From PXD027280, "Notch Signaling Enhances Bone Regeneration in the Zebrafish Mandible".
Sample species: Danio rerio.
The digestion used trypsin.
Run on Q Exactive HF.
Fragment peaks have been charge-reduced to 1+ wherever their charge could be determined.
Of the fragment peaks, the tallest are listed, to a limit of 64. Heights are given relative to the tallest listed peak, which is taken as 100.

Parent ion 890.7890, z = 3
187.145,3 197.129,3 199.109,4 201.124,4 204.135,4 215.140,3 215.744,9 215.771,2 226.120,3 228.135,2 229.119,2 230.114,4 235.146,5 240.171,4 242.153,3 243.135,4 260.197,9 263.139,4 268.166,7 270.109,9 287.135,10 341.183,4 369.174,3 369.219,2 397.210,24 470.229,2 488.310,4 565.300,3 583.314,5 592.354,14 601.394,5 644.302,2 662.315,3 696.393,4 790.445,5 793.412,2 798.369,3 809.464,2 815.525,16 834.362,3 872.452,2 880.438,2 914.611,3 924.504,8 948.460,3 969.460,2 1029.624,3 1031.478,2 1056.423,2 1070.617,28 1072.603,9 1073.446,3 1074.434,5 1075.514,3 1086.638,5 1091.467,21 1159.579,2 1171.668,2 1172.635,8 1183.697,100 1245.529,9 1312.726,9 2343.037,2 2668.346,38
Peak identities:
260.197: y2
488.310: y4
601.394: y5
815.525: y7
1029.624: y9
1086.638: y10
1183.697: y11
592.354: y11++
1312.726: y12
790.445: y15++
215.140: b2
662.315: b6
834.362: b8
1091.467: b10
1245.529: b12
197.129: b2-H2O
644.302: b6-H2O
1073.446: b10-H2O
1074.434: b10-NH3
187.145: a2
201.124: internal-VT
229.119: internal-LD
243.135: internal-LE
268.166: internal-PGL
270.109: internal-PGD
397.210: internal-EPGL
470.229: internal-PGDVT
583.314: internal-PGDVTI
Ranked matches:
#1 ITFNGEGDQEPGLEPGDVTIILDLK: confident
Modified residues: none
Molecular formula: C118H188N28O42
Bonds covered: 13 of 24
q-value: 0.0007
Source protein: DnaJ homolog subfamily A member 1 (dnaja, A0A8M9PNG1)
Protein's organism: Danio rerio
Precursor neutral mass: 2669.345 Da
Order not fixed by the main ion series: I1-T2, F3-E6, G7-D8, Q9-E10, P11-G12, D17-V18, T19-I20, L22-D23, L24-K25